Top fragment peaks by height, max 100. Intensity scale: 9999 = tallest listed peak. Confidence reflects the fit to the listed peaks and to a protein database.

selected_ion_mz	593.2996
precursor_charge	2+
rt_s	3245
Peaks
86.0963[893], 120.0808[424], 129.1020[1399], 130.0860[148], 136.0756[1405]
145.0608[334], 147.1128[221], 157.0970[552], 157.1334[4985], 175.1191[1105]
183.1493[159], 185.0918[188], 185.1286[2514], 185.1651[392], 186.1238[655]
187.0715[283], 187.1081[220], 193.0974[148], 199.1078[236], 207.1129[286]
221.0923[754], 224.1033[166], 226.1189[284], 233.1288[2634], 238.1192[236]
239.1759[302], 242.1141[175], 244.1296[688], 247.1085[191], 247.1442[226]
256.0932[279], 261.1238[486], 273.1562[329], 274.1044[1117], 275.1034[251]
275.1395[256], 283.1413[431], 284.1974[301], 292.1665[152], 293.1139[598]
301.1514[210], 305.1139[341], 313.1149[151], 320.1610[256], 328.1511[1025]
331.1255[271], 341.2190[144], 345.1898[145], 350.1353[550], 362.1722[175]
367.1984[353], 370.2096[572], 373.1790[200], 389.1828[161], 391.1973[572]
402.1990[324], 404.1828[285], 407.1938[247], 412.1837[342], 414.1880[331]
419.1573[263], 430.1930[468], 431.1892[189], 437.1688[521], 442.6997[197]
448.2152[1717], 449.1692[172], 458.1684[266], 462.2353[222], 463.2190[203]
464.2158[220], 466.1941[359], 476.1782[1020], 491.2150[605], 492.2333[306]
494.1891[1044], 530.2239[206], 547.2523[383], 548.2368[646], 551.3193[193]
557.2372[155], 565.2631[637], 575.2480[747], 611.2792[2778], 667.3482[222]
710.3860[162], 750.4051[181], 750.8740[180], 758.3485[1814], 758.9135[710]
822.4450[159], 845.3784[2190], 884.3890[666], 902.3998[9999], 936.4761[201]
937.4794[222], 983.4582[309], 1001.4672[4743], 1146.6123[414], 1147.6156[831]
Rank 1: ALVGSFYGTDR
Confidence: very strong
Other contenders: n/a
Modified residues: none
Calculated mass: 1184.5826 Da
Explained intensity: 63%
Order not fixed by the main ion series: A1-L2, T9-D10
Fragment ions: 902.3998 y(8), 157.1334 a(2), 1001.4672 y(9), 611.2792 y(5), 185.1286 b(2), 845.3784 y(7), 758.3485 y(6), 448.2152 y(4), 136.0756 Y immonium, 129.1020 int VG-28, 274.1044 int GTD, 175.1191 y(1), 86.0963 L/I immonium, 221.0923 int YG, 244.1296 int VGS, 884.3890 y(8)-18, 391.1973 y(3), 157.0970 int VG, 437.1688 int YGTD, 120.0808 F immonium, 145.0608 int GS, 414.1880 y(7)-18^2, 983.4582 y(9)-18, 492.2333 y(9)-18^2, 284.1974 b(3), 226.1189 int VGS-18, 256.0932 int GTD-18, 373.1790 y(3)-18, 442.6997 y(8)-18^2, 431.1892 y(4)-17, 193.0974 int YG-28, 341.2190 b(4)

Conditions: Species: Lathyrus oleraceus. The sample: material: chloroplast membrane fraction; extract: sucrose gradient membrane fraction, in-gel tryptic digest. Proteolysis: trypsin. The spectra were recorded on Orbitrap Eclipse.